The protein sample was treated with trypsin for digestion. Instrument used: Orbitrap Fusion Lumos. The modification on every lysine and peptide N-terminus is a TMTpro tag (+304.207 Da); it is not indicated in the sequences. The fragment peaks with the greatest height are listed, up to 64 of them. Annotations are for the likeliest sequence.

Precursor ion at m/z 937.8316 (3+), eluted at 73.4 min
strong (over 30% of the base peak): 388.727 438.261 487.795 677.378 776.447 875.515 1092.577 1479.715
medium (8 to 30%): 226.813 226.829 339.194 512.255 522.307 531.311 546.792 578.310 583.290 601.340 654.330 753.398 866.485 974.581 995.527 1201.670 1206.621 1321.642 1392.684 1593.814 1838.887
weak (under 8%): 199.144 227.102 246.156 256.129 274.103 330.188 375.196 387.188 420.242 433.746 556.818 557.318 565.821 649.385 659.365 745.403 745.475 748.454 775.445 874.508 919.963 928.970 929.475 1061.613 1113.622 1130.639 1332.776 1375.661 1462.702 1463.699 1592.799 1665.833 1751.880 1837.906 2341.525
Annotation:
246.156  y2 +AR
375.196  y3 +E
512.255  y4 +H
583.290  y5 +A
654.330  y6 +A
753.398  y7 +V
866.485  y8 +I
433.746  y8 2+
995.527  y9 +E
1092.577  y10 +P
546.792  y10 2+
1206.621  y11 +N
1321.642  y12 +D
1392.684  y13 +A
1479.715  y14 +S
1592.799  y15 +I
1837.906  y18 +SSA
420.242  b1 +D
578.310  b3 +AS
677.378  b4 +V
776.447  b5 +V
875.515  b6 +V
974.581  b7 +V
1061.613  b8 +S
1332.776  b11 +SAI
1375.661  y13-NH3
659.365  b4-H2O
1130.639  b9-H2O
1201.670  b10-H2O
649.385  a4
748.454  a5
199.144  VV internal
227.102  PE internal
274.103  SAD internal
387.188  ISAD internal
Putative IDs:
- DASVVVVSSAISADNPEIVAAHEAR (0.99)
Chemical formula: C114[13C]7H200N32[15N]2O42 | Explained intensity: 59% | Backbone bonds with an ion: 21 of 24 | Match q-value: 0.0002 | Residues whose order the peaks leave open: A2-S3, S9-A10, A24-R25